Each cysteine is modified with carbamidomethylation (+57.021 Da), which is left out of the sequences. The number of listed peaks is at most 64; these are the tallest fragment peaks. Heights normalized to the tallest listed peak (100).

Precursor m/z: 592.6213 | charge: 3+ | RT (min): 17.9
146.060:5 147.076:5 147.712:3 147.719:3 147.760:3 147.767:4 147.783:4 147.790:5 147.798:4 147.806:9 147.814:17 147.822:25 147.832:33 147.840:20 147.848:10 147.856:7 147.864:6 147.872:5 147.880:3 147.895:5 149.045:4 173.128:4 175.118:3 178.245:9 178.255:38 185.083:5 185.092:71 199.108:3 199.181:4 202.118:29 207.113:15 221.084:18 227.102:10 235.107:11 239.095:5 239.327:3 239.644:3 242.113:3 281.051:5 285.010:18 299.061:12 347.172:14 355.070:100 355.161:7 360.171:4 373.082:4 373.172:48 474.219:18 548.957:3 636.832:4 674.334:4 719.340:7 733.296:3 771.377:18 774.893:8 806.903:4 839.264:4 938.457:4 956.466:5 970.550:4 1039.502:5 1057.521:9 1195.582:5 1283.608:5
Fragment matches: no ion series assigned
Proposed peptide: no reliable match

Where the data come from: Taxonomy: Homo sapiens. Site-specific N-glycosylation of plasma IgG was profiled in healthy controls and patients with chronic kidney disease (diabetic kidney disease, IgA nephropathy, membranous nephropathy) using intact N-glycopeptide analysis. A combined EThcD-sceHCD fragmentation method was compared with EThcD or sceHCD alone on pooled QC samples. Experimental condition: run type: pooled QC. Digest: trypsin. Acquisition details: instrument Orbitrap Fusion Lumos, fragmentation HCD.